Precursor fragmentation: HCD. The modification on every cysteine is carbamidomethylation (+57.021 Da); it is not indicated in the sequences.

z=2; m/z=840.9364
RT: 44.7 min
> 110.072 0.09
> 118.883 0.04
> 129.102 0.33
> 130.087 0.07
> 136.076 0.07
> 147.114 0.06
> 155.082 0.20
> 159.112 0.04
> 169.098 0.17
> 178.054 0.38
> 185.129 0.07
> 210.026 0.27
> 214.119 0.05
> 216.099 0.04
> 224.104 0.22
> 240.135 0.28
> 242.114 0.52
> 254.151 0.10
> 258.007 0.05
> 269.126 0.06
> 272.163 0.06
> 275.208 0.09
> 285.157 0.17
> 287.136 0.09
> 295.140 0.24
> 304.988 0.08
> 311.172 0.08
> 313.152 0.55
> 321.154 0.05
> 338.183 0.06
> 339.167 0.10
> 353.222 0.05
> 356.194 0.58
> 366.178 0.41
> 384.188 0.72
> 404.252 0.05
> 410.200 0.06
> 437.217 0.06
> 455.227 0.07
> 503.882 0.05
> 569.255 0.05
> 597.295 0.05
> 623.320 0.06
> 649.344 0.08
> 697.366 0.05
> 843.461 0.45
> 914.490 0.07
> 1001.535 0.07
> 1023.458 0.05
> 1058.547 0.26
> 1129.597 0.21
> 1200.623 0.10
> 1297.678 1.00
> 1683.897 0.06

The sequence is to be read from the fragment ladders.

With m/z 840.9364 and charge 2+, the precursor has a neutral mass of 1679.858 Da.

The y series goes from the C-terminus, and its starting value is water plus a proton (19.018):
y1 147.114: +128.096 = K
y2 275.208: +128.094 = K
y3 404.252: +129.044 = E
y? 843.461: +439.209 = unidentified residues
y? 914.490: +71.029 = A
y? 1001.535: +87.045 = S
y? 1058.547: +57.012 = G
y? 1129.597: +71.050 = A
y? 1200.623: +71.026 = A
y? 1297.678: +97.055 = P
Intact peptide (MH+) less the final y ion: 383.19 = unidentified residues

In the b series, reading runs from the N-terminus and begins at a proton (1.007):
b2 155.082: +154.075 = a gap (could be G + P, in either order)
b3 242.114: +87.032 = S
b4 313.152: +71.038 = A
b5 384.188: +71.036 = A
b? 623.320: +239.132 = unidentified residues

Combined: [gap 154.075]SAAPAAGSA[gap 439.209]EKK. These steps give only the mass of each gap.

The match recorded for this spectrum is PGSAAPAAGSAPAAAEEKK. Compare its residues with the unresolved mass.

154.075 Da is PG, whose residues add up to 154.074.
439.209 Da is PAAAE, whose residues add up to 439.207.
Whole peptide: calculated 1679.848 Da, measured 1679.858.

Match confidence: 90%
Assigned peaks:
mz,ion
147.11,y1
275.21,y2
404.25,y3
843.46,y8
914.49,y9
1001.54,y10
1058.55,y11
1129.60,y12
1200.62,y13
1297.68,y14
649.34,y14^2
155.08,b2
242.11,b3
313.15,b4
384.19,b5
623.32,b8
129.10,y1-18
130.09,y1-17
224.10,b3-18
295.14,b4-18
366.18,b5-18
214.12,a3
285.16,a4
356.19,a5
169.10,int. AP
216.10,int. GSA
240.14,int. AAP
287.14,int. GSAA
311.17,int. AAPA
455.23,int. PAAGSA
569.26,int. PAAAEE